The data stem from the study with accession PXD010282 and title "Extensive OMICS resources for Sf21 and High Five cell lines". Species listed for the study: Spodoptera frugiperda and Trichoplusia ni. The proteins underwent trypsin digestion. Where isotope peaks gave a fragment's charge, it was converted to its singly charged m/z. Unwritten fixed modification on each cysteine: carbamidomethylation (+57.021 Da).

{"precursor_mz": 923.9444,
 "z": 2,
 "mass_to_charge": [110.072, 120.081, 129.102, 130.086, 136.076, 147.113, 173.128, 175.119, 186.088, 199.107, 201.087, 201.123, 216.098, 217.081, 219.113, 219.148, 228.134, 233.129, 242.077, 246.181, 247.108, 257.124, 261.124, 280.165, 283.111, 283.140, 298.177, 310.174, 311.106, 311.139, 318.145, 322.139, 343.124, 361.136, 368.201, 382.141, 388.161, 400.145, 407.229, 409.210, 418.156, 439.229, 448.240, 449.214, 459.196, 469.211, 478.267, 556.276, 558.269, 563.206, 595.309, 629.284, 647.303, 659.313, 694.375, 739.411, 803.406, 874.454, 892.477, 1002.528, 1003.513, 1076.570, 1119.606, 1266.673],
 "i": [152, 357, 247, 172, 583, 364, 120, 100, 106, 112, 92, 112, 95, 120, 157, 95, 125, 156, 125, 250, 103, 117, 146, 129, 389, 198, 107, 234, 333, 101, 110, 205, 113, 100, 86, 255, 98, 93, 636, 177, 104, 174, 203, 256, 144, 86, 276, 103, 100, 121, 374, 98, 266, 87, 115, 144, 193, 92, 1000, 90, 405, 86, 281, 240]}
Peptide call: GSDTGYFVQPTVFSDVK 0.99
Formula: C84H123N19O28; Precursor mass error: -2.3 ppm; Share of listed intensity explained: 55%; Bonds covered: 10 of 16; From protein: Aldehyde dehydrogenase, mitochondrial (LOC118273932, A0A2H1VQY3)
Assignments: 147.113: y1; 246.181: y2; 448.240: y4; 595.309: y5; 694.375: y6; 892.477: y8; 1119.606: y10; 1266.673: y11; 361.136: b4; 418.156: b5; 129.102: y1-H2O; 130.086: y1-NH3; 1002.528: y9-H2O; 1003.513: y9-NH3; 242.077: b3-H2O; 343.124: b4-H2O; 400.145: b5-H2O; 563.206: b6-H2O; 173.128: int. TV-CO; 199.107: int. PT; 201.123: int. TV; 217.081: int. DT; 228.134: int. VQ; 280.165: int. PTV-H2O; 298.177: int. PTV; 311.139: int. YF; 322.139: int. TGY; 469.211: int. TGYF; 647.303: int. PTVFSD; 120.081: imm(F); 136.076: imm(Y)